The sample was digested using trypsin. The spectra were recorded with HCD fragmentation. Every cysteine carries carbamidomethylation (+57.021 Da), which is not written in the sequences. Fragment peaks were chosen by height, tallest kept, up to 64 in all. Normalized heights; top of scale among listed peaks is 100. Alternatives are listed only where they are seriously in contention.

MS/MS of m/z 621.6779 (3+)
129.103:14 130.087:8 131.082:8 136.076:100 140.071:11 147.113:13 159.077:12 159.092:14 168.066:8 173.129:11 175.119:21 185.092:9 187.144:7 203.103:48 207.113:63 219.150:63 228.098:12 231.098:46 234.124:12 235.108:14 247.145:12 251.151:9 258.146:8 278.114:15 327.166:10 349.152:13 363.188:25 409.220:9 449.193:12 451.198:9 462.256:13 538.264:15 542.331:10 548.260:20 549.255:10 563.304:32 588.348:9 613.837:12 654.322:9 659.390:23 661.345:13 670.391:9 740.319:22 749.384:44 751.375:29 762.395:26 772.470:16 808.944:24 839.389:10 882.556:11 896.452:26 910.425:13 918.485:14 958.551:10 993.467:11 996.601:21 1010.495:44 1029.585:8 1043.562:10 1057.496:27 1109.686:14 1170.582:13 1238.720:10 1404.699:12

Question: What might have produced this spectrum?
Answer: FVGGYTELNALRPNLAK
Estimated probability: 0.99
Alternatives: none in contention

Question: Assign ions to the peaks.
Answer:
147.113,y1
542.331,y5
882.556,y8
996.601,y9
1109.686,y10
1238.720,y11
670.391,y12(2+)
808.944,y15(2+)
247.145,b2
661.345,b12(2+)
129.103,y1-H2O
130.087,y1-NH3
219.150,a2
278.114,GGY internal
136.076,immonium Y
Likely interfering peptide: TEMPPHLFAVSDEAYR, charge 3, m/z 621.63; its peaks: y1 175.119, b2 231.098, y3 409.220, y4 538.264, y6 740.319, y7 839.389, y8 910.425, y9 1057.496, y10 1170.582, y12 1404.699